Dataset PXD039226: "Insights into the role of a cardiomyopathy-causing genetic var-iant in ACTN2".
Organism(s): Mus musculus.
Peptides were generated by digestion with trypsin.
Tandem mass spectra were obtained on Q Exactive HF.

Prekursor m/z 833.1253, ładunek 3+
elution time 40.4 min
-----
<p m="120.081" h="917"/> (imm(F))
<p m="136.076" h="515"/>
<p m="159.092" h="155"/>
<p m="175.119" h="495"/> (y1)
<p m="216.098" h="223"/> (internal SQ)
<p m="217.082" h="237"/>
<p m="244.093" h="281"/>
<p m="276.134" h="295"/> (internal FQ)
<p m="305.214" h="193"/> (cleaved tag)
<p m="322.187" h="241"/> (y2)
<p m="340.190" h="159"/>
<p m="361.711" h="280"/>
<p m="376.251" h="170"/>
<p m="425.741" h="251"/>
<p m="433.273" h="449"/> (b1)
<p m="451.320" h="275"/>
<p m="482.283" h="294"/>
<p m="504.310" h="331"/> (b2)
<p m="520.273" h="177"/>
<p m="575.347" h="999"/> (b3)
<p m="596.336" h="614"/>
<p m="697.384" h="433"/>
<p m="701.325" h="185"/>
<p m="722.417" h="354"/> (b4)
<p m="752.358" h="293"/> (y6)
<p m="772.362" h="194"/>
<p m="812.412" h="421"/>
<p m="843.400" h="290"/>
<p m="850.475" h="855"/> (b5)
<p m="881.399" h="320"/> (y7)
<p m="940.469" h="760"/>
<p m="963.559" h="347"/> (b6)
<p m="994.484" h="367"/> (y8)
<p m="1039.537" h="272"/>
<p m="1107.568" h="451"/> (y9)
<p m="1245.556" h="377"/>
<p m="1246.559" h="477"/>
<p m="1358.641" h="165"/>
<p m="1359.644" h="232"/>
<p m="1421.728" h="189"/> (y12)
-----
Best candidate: [TMTpro]-QAAFQLISQVILEATEEFR
Probability correct: 99%
Chemical formula: C107[13C]7H182N26[15N]2O34
Calculated mass: 2496.3549 Da
Mass error: -0.3 ppm
Intensity explained: 50%
Source protein: A-kinase anchor protein 1, mitochondrial (Akap1, O08715)
Residues: 308-326
Neutral mass: 2496.354 Da
Residues the ladder does not order: S8-V10, A14-E17
Another precursor seems to contribute: [TMTpro]-AGYTDQVVIGMDVAASEFYR, 3+, precursor 832.75. Ions: 596.336 is b3, 697.384 is b4, 701.325 is y5, 772.362 is y6, 812.412 is b5, 843.400 is y7, 940.469 is b6, 1039.537 is b7, 1245.556 is y11, 1358.641 is y12